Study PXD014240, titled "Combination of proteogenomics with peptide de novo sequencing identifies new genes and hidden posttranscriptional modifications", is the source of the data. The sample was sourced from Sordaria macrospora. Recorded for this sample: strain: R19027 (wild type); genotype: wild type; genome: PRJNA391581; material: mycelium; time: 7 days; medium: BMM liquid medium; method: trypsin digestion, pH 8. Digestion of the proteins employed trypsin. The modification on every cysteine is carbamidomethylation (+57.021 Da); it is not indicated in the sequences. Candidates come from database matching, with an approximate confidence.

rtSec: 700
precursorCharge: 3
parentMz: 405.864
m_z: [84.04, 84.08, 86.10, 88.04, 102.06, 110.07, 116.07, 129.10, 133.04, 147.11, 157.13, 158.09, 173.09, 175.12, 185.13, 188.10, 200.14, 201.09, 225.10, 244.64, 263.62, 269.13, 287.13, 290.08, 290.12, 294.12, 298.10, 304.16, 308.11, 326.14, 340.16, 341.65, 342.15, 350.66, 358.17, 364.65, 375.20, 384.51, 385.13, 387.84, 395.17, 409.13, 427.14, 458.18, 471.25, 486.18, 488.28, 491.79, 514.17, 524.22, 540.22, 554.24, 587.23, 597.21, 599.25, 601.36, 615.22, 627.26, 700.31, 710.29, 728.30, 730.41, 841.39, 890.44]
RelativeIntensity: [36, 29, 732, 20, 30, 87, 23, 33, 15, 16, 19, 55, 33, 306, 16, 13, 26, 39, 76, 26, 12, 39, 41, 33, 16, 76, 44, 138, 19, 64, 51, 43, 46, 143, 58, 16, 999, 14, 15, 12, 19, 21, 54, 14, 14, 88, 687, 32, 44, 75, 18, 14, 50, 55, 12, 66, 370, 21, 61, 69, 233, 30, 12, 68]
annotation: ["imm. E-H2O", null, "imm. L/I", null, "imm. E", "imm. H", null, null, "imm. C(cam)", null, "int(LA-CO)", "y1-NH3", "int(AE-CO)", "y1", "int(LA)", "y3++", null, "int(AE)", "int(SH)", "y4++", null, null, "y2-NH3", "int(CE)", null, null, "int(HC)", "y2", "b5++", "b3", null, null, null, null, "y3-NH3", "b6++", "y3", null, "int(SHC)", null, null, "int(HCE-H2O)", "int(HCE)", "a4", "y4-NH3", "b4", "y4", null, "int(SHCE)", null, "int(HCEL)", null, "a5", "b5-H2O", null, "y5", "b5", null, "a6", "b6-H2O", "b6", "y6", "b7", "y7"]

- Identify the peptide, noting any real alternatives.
  TSHCELLAER 99%

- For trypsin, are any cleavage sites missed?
  Zero.

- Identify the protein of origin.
  Adenylate kinase isoenzyme 6 homolog (SMACR_04509, A0A8S9A1V3), residues 19 to 28.